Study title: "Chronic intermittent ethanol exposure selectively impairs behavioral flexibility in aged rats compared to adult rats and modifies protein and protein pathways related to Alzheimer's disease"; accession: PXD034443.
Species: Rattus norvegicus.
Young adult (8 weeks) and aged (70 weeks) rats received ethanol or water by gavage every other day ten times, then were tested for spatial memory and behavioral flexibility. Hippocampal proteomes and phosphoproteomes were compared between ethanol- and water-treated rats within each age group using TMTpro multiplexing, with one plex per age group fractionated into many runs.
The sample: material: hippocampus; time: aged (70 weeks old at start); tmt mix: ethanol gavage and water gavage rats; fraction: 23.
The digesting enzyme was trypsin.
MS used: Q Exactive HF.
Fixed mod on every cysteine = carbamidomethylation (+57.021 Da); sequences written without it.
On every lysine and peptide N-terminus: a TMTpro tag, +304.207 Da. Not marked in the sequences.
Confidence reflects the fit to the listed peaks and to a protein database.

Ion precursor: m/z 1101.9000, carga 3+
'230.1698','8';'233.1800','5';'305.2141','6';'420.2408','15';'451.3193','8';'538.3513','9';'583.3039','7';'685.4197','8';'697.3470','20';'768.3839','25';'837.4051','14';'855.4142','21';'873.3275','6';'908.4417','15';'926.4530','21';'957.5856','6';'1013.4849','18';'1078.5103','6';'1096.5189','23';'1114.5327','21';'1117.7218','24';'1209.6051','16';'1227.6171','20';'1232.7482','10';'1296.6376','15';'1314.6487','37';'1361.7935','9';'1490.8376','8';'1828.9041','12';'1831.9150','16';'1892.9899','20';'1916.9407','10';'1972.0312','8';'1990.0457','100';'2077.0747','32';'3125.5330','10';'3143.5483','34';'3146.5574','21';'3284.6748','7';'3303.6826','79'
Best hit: DYNASASTISPPSSMEEDKFSK (prob. 99%)
Modified residues: only the fixed ones | Molecular formula: C125[13C]21H230N28[15N]6O49S | Precursor mass error: -0.5 ppm | Explained intensity: 81% | Cleavages seen: 18 of 21 | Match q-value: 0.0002 | Neutral mass: 3302.678 Da | Residues the ladder does not order: P12-M15
Annotation: [(1990.05, "y12"), (3303.68, "prec"), (1314.65, "b10"), (2077.07, "y13"), (768.38, "b4"), (1117.72, "y4"), (1096.52, "b8-H2O"), (926.45, "b6"), (855.41, "b5"), (1114.53, "b8"), (1227.62, "b9"), (1892.99, "y11"), (697.35, "b3"), (1013.48, "b7"), (1209.61, "b9-H2O"), (1296.64, "b10-H2O"), (908.44, "b6-H2O"), (420.24, "b1"), (837.41, "b5-H2O"), (1232.75, "y5"), (1361.79, "y6"), (538.35, "y2"), (1490.84, "y7"), (685.42, "y3"), (1972.03, "y12-H2O"), (451.32, "y1"), (583.30, "b2"), (305.21, "cleaved tag")]